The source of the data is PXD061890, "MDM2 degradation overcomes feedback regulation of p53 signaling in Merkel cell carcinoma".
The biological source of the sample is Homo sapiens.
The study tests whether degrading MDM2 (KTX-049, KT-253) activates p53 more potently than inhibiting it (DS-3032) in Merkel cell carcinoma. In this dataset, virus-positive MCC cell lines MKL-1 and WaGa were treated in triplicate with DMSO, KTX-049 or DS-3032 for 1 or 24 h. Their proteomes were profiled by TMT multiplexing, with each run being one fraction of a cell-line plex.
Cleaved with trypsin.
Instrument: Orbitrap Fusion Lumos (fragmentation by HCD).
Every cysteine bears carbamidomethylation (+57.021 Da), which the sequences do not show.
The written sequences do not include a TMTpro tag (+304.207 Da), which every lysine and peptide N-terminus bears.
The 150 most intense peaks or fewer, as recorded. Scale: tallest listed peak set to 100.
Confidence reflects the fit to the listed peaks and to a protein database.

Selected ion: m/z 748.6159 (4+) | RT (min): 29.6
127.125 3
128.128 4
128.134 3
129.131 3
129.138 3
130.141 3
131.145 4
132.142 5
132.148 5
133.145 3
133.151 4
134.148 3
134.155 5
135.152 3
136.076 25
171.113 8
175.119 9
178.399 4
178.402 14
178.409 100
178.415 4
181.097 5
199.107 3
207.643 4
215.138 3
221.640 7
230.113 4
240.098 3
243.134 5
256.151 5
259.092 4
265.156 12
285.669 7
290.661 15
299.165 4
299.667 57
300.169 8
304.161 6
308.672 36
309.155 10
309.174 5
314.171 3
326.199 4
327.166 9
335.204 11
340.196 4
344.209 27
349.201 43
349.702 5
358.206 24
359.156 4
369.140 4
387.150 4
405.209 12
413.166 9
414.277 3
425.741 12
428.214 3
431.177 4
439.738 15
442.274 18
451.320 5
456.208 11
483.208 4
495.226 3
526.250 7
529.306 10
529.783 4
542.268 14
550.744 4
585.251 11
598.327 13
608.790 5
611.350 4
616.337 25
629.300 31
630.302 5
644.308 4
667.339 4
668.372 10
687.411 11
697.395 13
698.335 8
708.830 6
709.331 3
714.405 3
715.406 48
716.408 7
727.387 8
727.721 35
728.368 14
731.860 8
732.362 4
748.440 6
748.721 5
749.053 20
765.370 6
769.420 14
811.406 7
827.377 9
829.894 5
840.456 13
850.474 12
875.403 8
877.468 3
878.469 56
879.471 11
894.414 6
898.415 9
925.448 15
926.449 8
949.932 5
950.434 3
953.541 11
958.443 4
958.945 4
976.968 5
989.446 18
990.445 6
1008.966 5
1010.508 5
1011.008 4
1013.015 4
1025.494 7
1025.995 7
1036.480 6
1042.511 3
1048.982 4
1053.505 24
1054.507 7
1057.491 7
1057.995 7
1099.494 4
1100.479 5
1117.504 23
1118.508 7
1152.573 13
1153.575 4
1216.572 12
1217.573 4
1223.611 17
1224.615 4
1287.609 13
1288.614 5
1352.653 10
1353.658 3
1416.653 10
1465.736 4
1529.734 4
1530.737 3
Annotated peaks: y1 (175.12), y2 (304.16), y3 (405.21), y4 (542.27), y5 (629.30), y6 (728.37), y7 (875.40), y8 (989.45), y8^2+ (495.23), y9 (1117.50), y10 (1216.57), y10^2+ (608.79), y11 (1287.61), y11^2+ (644.31), y12 (1416.65), y12^2+ (708.83), y13 (1529.73), y13^2+ (765.37), y14^2+ (829.89), y15^2+ (894.41), y16^2+ (958.44), y17^2+ (1008.97), y18^2+ (1057.49), b1 (442.27), b1^2+ (221.64), b2 (529.31), b2^2+ (265.16), b3 (616.34), b3^2+ (308.67), b4 (715.41), b4^2+ (358.21), b5 (878.47), b5^2+ (439.74), b9^2+ (667.34), b10^2+ (731.86), y7-CH4SO (811.41), y8-CH4SO (925.45), y9-CH4SO (1053.51), y9-H2O (1099.49), y9-NH3 (1100.48), y9-NH3^2+ (550.74), y10-CH4SO (1152.57), y11-CH4SO (1223.61), y12-CH4SO (1352.65), y13-CH4SO (1465.74), y16-CH4SO^2+ (926.45), y16-NH3^2+ (949.93), y17-CH4SO^2+ (976.97), y18-CH4SO^2+ (1025.49), y18-NH3^2+ (1048.98), b2-H2O^2+ (256.15), b3-H2O (598.33), b3-H2O^2+ (299.67), b4-H2O (697.40), b4-H2O^2+ (349.20), b7-H2O^2+ (529.78), a1 (414.28), a4 (687.41), a5 (850.47), internal AV (171.11), internal PT-H2O (181.10), internal PT (199.11), internal EL-CO (215.14), internal TQ (230.11), internal EL (243.13), internal EE (259.09), internal PTQ-H2O (309.16), internal LEA (314.17), internal PTQ (327.17), internal TQE (359.16), internal QEE-H2O (369.14), internal QEE (387.15), internal EAVQ (428.21), internal PTQE (456.21), internal PTQEE (585.25), internal PTQEEL (698.34), imm(Y) (136.08), tag reporter (127.13), tag reporter (128.13), tag reporter (128.13), tag reporter (129.13), tag reporter (129.14), tag reporter (130.14), tag reporter (131.15), tag reporter (132.14), tag reporter (132.15), tag reporter (133.15), tag reporter (133.15), tag reporter (134.15), tag reporter (134.16), tag reporter (135.15), b3-H2O^2+ 13C (300.17), b3^2+ 13C (309.17), b4-H2O^2+ 13C (349.70), y5 13C (630.30), y12^2+ 13C (709.33), b4 13C (716.41), b10^2+ 13C (732.36), b5 13C (879.47), y16-NH3^2+ 13C (950.43), y16^2+ 13C (958.95), y8 13C (990.45), y18-CH4SO^2+ 13C (1026.00), y9-CH4SO 13C (1054.51), y18^2+ 13C (1058.00), y9 13C (1118.51), y10-CH4SO 13C (1153.58), y10 13C (1217.57), y11-CH4SO 13C (1224.62), y11 13C (1288.61), y12-CH4SO 13C (1353.66), y13 13C (1530.74)
Putative peptide: HSSVYPTQEELEAVQNM(+15.99)VSHTER
How sure: confident, 99%
Chemical formula: C120[13C]7H200N34[15N]2O45S; Precursor mass error: -0.7 ppm; Explained intensity: 72%; Cleavages seen: 22 of 22; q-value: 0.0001; Protein: Interleukin enhancer-binding factor 3 (ILF3, Q12906); Neutral mass: 2990.434 Da